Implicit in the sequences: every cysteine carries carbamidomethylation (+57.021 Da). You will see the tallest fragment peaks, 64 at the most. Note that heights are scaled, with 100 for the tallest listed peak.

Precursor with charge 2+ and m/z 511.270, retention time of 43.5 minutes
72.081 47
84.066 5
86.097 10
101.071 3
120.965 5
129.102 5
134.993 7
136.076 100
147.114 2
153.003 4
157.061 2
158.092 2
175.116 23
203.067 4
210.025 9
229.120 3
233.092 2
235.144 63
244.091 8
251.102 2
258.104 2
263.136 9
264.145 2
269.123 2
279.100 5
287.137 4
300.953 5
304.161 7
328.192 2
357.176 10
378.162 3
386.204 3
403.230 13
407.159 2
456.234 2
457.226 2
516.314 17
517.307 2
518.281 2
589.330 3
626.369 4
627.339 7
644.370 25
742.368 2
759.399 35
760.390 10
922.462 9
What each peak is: 72.081 imm. V, 86.097 imm. L/I, 101.071 imm. Q, 136.076 imm. Y, 158.092 y1-NH3, 175.116 y1, 229.120 internal VE, 235.144 a2, 244.091 internal DQ, 263.136 b2, 287.137 y2-NH3, 304.161 y2, 357.176 internal DQL, 378.162 b3, 386.204 y3-NH3, 403.230 y3, 516.314 y4, 626.369 y5-H2O, 627.339 y5-NH3, 644.370 y5, 742.368 y6-NH3, 759.399 y6, 922.462 y7
Best match: VYDQLVER
Certainty: secure, 99%
Monoisotopic mass: 1020.5240 Da
Cleavages seen: 7 of 7
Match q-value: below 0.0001
Precursor neutral mass: 1020.525 Da

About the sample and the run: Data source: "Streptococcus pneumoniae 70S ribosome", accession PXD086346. The analysed material came from Streptococcus pneumoniae TIGR4. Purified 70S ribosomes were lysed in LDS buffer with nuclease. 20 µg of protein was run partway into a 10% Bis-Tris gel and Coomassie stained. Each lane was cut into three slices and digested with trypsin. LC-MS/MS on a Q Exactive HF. Sample details: strain: TIGR4; material: purified 70S ribosome; extract: in-gel trypsin digest, three gel slices. Cleaved with trypsin. Measured on Q Exactive HF.